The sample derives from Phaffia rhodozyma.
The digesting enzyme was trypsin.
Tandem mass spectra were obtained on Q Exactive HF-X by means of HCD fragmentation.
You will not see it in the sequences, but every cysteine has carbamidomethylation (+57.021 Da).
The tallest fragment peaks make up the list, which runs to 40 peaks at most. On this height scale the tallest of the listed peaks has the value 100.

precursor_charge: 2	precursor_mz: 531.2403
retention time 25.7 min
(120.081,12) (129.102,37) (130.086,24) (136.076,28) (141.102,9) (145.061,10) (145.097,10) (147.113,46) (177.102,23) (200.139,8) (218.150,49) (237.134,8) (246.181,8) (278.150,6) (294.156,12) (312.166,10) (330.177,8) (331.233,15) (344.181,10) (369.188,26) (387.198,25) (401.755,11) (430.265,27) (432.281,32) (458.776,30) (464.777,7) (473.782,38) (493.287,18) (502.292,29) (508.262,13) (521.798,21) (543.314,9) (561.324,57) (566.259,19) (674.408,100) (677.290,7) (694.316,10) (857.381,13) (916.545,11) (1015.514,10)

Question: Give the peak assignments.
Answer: 147.113 = y1+; 566.259 = y5+; 694.316 = y6+; 857.381 = y7+; 129.102 = y1-H2O+; 130.086 = y1-NH3+; 677.290 = y6-NH3+; 177.102 = a2+; 120.081 = Imm-F; 136.076 = Imm-Y

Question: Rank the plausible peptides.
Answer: GFYQACSTK
Match probability: 99%
Could also be: none

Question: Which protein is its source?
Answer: Transcription elongation factor (A0A0F7SML2), residues 232 to 240.

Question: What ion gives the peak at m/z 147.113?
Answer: Assignment for m/z 147.113: y1+, i.e. the last residue (K), charge 1+.

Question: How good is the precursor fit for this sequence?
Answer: The theoretical m/z is 531.2397, which gives an error of +1.2 ppm.

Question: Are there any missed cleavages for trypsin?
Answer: The peptide contains none.